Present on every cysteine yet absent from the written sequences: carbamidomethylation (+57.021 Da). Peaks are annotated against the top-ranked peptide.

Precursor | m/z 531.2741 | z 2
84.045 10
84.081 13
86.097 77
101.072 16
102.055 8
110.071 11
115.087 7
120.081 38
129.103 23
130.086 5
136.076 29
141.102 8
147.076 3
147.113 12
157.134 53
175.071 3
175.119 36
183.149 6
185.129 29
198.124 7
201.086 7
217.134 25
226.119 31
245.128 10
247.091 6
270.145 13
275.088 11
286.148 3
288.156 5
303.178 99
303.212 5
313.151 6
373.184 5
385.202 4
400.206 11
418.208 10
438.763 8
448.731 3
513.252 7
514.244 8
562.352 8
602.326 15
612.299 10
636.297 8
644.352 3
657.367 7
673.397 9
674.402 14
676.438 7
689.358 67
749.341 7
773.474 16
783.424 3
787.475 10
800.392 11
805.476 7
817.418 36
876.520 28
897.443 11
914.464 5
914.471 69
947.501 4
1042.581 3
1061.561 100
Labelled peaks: [(84.045, "imm. Q-NH3"), (86.097, "imm. L/I"), (101.072, "imm. Q"), (120.081, "imm. F"), (157.134, "internal AI-CO"), (175.119, "y1"), (185.129, "internal AI"), (198.124, "internal PQ-CO"), (217.134, "a2"), (226.119, "internal PQ"), (245.128, "b2"), (286.148, "y2-NH3"), (303.178, "y2"), (313.151, "internal PQS"), (373.184, "b3"), (400.206, "y7-H2O 2+"), (418.208, "y3"), (448.731, "y8-H2O 2+"), (602.326, "y5"), (612.299, "internal PQSAID"), (689.358, "y6"), (800.392, "y7-NH3"), (817.418, "y7"), (897.443, "y8-NH3"), (914.471, "y8")]
Peptide matches: {"FPQSAIDQR": "99%"}
Modifications: none
Monoisotopic mass: 1060.5302 Da
Intensity explained: 61%
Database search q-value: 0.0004
From protein: Tyrosinase copper-binding domain-containing protein (BJF96_g8120, A0A2J8BUT4)
Position in protein: 198-206
Organism: Verticillium dahliae
Measured neutral mass: 1060.534 Da
Residues the ladder does not order: A5-I6

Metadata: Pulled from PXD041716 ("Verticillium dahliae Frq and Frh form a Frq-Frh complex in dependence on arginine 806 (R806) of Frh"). In terms of species, the sample is from Verticillium dahliae JR2. Recorded for this sample: strain: JR2; material: mycelium; medium: simulated xylem medium; time: 2 days; extract: GFP pull-down eluate. Digestion of the proteins employed trypsin. Instrument of acquisition: Q Exactive HF. The software merged each recognised isotope cluster into one peak at charge 1.